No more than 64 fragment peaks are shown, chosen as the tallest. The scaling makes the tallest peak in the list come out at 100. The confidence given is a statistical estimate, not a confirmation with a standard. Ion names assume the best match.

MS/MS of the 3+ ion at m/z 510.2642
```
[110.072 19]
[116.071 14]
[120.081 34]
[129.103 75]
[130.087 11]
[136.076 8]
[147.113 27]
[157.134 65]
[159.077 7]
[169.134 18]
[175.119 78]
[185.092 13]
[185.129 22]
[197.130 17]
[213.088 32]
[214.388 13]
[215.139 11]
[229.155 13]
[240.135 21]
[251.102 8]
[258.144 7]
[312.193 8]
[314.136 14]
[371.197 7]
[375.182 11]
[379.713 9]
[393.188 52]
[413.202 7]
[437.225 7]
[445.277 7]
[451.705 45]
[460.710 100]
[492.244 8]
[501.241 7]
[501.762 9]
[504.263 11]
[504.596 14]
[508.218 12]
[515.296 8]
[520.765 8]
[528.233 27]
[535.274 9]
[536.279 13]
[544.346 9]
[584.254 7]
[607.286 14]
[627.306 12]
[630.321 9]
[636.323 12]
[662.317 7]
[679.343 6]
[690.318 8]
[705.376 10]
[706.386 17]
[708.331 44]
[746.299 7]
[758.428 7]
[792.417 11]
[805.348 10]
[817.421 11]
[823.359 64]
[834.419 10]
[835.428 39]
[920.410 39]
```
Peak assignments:
- y(1), 147.113
- y(5), 679.343
- y(6), 792.417
- y(10) 2+, 636.323
- b(2), 258.144
- y(1)-H2O, 129.103
- y(1)-NH3, 130.087
- y(5)-NH3, 662.317
- y(8)-NH3 2+, 520.765
- b(2)-H2O, 240.135
- p-H2O 3+, 504.263
- immonium H, 110.072
- immonium F, 120.081
- p-H2O 3+ M+1, 504.596
Proposed peptide: EKVDQHLQEFQK
Confidence: high
Modified residues: none; Calculated mass: 1527.7682 Da; Matched intensity: 21%; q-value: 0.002; Observed mass: 1527.771 Da; Residues the ladder does not order: E1-K2, V3-H6, Q8-Q11

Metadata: Source organism: Danio rerio. The sample: material: gastrointestinal tract. Digested with trypsin. Tandem mass spectra were obtained on Q Exactive HF by means of HCD fragmentation.